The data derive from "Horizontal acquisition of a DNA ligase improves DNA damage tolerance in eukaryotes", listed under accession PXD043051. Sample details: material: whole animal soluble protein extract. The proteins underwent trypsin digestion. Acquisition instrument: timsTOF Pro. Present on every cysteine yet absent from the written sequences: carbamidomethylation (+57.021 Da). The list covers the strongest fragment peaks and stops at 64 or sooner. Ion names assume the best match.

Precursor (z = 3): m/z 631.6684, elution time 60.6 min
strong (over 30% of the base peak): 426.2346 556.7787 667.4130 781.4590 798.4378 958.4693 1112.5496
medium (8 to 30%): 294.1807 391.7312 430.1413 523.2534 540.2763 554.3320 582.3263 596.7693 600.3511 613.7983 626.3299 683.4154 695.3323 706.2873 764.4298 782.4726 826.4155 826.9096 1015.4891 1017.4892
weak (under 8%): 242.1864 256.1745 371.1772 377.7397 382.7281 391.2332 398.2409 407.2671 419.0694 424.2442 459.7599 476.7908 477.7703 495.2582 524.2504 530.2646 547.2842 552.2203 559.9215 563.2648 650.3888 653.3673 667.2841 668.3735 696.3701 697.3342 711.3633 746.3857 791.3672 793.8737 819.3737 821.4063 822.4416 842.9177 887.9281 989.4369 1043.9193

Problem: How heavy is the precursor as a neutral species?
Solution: The neutral mass is 1891.983 Da, from (m/z − 1.00728) × 3.

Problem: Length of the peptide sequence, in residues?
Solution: It contains 17 residues.

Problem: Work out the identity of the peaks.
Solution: 294.1807: y2+ +FK | 407.2671: y3+ +L | 683.4154: y5+ +YL | 798.4378: y6+ +D | 958.4693: y7+ +C | 1015.4891: y8+ +G | 1112.5496: y9+ +P | 556.7787: y9++ | 613.7983: y10++ +N | 826.4155: y15++ | 242.1864: b2+ +LK | 554.3320: b6+ | 667.4130: b7+ +L | 781.4590: b8+ +N | 391.2332: b8++ | 650.3888: b7-NH3+ | 764.4298: b8-NH3+ | 459.7599: b10-NH3++ | 426.2346: int(PASGL) | 430.1413: int(PGCD) | 540.2763: int(PASGLN) | 706.2873: int(PGCDYL) | 826.9096: y15++ 13C

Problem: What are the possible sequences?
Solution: LKPASGLNPGCDYLLFK
Confidence in the match: 0.99